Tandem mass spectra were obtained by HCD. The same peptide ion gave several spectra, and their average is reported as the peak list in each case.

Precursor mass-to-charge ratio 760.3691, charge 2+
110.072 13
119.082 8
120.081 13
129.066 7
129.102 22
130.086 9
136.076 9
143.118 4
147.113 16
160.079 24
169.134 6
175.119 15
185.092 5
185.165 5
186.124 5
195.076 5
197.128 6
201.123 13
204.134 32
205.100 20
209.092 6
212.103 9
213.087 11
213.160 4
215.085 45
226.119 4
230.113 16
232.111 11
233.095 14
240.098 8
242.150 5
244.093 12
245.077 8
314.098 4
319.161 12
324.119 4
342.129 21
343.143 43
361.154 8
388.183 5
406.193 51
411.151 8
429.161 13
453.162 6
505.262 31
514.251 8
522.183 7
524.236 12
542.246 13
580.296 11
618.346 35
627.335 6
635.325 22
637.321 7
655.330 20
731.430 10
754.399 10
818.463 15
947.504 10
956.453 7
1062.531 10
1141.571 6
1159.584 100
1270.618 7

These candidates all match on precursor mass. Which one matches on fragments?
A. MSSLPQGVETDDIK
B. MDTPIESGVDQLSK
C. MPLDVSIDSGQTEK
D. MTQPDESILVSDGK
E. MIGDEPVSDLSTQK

MTQPDESILVSDGK (D).

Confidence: firm, 99%
Ion assignments: y1-H2O 129.102, y1-NH3 130.086, y1 147.113, int(PD-CO) 185.092, int(LV-CO) 185.165, y2-H2O 186.124, int(SI) 201.123, y2 204.134, a2 205.100, int(TQ-H2O) 212.103, int(PD) 213.087, int(LV) 213.160, b2-H2O 215.085, int(QP) 226.119, int(TQ) 230.113, b2 233.095, int(DE) 245.077, y3 319.161, int(PDE-H2O) 324.119, int(PDE) 342.129, b3-H2O 343.143, b3 361.154, y4-H2O 388.183, y4 406.193, int(PDES) 429.161, y5 505.262, int(PDESI) 542.246, y11^2 580.296, y6 618.346, y12-H2O^2 635.325, int(PDESIL) 655.330, y7 731.430, y8 818.463, y9 947.504, y10 1062.531, y11-H2O 1141.571, y11 1159.584, y12-NH3 1270.618